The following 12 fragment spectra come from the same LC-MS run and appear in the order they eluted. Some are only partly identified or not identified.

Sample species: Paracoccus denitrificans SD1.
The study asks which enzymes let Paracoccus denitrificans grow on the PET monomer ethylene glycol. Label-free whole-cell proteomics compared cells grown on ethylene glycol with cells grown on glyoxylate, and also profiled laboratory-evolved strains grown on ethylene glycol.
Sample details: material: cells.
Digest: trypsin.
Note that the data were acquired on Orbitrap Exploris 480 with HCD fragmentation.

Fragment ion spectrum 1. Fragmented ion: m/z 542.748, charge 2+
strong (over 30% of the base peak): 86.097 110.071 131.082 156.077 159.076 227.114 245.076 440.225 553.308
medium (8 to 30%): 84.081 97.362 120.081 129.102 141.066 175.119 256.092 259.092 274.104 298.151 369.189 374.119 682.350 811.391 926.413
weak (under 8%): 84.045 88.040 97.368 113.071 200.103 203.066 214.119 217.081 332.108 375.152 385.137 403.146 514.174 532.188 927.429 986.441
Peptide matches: no peptide assigned

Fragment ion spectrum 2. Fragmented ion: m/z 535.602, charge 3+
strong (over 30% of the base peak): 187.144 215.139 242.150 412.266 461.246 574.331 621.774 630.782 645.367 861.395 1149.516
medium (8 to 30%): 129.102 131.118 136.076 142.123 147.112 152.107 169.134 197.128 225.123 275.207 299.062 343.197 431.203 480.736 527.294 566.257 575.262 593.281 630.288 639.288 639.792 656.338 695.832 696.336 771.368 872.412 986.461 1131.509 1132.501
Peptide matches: none found
Several fragments fit a peptide of similar m/z: AGNAAHAPGNVALGAGTR (3+), giving 461.246 is y5, 574.331 is y6, 593.281 is b7, 645.367 is y7, 861.395 is b10

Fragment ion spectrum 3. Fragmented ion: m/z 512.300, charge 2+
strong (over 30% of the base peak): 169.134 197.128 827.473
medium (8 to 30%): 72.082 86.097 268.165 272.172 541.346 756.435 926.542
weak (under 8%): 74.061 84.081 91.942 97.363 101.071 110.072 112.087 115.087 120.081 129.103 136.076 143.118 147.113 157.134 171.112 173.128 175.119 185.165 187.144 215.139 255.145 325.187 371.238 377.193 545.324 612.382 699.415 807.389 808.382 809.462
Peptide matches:
  PVAGSAGLVPR | fairly high, 90%
Peak assignments: 169.134 is a2, 827.473 is y9, 197.128 is b2, 756.435 is y8, 86.097 is imm. L/I, 926.542 is y10, 268.165 is b3, 541.346 is y5, 72.082 is imm. V, 272.172 is y2, 612.382 is y6, 699.415 is y7, 175.119 is y1, 255.145 is y2-17, 371.238 is y3, 143.118 is internal VA-28, 325.187 is b4, 112.087 is imm. R-17, 171.112 is internal VA, 809.462 is y9-18

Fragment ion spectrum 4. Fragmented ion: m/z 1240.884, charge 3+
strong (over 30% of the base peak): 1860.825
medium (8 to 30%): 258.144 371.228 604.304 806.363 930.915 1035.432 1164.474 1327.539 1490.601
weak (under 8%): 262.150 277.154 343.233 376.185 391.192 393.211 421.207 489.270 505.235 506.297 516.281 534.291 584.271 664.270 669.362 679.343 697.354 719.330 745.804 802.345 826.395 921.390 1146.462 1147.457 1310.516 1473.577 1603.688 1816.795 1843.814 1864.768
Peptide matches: not identified

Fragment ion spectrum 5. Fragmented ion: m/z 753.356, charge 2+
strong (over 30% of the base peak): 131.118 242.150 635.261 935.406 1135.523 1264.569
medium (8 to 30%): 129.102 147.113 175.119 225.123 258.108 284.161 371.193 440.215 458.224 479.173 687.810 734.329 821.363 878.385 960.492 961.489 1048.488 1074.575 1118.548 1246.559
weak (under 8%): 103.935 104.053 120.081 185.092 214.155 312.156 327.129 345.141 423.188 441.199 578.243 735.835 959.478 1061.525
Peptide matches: unidentified

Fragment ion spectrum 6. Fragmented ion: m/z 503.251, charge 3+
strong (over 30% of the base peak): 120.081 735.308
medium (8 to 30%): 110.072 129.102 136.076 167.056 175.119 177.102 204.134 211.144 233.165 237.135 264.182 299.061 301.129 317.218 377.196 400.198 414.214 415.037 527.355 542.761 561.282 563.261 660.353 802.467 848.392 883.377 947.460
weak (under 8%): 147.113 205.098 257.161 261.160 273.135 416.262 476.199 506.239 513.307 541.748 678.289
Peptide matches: no peptide assigned

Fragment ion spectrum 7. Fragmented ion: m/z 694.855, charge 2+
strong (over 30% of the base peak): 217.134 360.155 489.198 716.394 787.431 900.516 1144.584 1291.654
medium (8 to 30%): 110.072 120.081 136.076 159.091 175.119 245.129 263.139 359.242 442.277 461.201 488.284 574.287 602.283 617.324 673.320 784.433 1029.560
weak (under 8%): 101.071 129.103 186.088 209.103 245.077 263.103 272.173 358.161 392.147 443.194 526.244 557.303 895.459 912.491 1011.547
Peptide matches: unassigned

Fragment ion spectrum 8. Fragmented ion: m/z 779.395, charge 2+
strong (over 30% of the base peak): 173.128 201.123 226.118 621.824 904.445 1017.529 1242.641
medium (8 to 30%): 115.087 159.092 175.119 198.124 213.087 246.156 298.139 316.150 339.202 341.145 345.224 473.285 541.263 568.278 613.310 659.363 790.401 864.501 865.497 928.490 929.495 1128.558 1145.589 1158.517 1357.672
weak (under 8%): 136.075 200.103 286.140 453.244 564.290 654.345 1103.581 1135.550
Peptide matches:
  SLDPQINMWQVAR | fairly high, 90%
Peak assignments: 904.445 is y7, 621.824 is y10^2, 1017.529 is y8, 226.118 is internal PQ, 1242.641 is y10, 173.128 is a2, 201.123 is b2, 659.363 is y5, 316.150 is b3, 613.310 is y10-17^2, 790.401 is y6, 1145.589 is y9, 175.119 is y1, 473.285 is y4, 246.156 is y2, 339.202 is internal PQI, 1357.672 is y11, 345.224 is y3, 341.145 is internal DPQ, 213.087 is internal DP, 198.124 is internal PQ-28, 1128.558 is y9-17, 541.263 is b5, 298.139 is b3-18, 159.092 is imm. W, 654.345 is b6, 453.244 is internal PQIN

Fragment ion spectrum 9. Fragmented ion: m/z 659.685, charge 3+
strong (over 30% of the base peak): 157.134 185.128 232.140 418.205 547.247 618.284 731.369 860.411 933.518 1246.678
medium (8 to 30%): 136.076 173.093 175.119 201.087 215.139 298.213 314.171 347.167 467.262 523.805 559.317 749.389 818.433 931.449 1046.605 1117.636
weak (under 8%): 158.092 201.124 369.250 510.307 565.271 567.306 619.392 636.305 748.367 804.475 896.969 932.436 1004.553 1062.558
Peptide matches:
  ALLAIHGQELAELAEANGR via the M+1 peak | fairly high, 90%
Peak assignments: 232.140 is y2, 933.518 is b9, 1246.678 is b12, 157.134 is a2, 185.128 is b2, 1046.605 is b10, 1117.636 is b11, 201.087 is internal AE, 523.805 is b10^2, 175.119 is y1, 559.317 is b11^2, 467.262 is b9^2, 314.171 is internal ELA, 298.213 is b3, 173.093 is internal AE-28, 804.475 is b8, 369.250 is b4, 619.392 is b6, 158.092 is y1-17

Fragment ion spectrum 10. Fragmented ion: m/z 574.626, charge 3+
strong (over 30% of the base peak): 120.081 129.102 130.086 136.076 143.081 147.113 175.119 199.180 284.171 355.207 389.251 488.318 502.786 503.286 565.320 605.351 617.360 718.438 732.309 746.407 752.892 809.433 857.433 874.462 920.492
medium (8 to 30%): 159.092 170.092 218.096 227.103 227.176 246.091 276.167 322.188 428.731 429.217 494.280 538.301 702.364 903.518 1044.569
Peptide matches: unknown

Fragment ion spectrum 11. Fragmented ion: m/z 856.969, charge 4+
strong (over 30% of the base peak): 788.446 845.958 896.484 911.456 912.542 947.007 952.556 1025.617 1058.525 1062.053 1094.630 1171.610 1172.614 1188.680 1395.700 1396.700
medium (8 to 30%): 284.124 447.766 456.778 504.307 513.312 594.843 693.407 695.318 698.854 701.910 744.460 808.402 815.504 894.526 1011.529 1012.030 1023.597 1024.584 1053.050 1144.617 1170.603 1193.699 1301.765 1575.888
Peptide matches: not identified

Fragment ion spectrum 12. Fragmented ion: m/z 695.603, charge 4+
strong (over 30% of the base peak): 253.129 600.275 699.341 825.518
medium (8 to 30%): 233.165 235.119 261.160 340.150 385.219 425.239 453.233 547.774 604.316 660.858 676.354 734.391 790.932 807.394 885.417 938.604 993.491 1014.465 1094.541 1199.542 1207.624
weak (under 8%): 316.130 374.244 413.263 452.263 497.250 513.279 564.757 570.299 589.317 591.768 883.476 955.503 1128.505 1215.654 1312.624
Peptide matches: unassigned